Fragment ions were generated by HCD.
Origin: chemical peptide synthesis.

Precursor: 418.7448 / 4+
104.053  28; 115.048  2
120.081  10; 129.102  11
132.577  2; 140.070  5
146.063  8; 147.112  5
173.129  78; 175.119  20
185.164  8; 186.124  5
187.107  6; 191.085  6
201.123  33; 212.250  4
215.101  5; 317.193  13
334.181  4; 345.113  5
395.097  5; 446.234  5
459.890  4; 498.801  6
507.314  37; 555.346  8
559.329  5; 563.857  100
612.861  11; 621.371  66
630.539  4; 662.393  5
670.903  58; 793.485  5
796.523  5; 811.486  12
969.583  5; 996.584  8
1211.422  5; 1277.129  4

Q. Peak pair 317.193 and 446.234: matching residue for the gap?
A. The two peaks differ by 129.041; this matches glutamate (E), residue mass 129.043.

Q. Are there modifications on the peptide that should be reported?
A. No modifications to list.

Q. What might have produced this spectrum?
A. MSLVDLGKRLLEAAR
Confidence: very strong, 99%

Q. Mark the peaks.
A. {"y1": 175.12, "y3": 317.19, "y4": 446.23, "y9^2": 507.31, "y10^2": 563.86, "y11^2": 621.37, "y12^2": 670.90, "y7-NH3": 811.49, "y9-NH3": 996.58, "y9-NH3^2": 498.80, "y10-NH3^2": 555.35, "y11-NH3^2": 612.86, "y12-NH3^2": 662.39, "a2": 191.09, "int(SL-CO)": 173.13, "int(GK)": 186.12, "int(VD-CO)": 187.11, "int(SL)": 201.12, "int(VD)": 215.10, "M immonium": 104.05}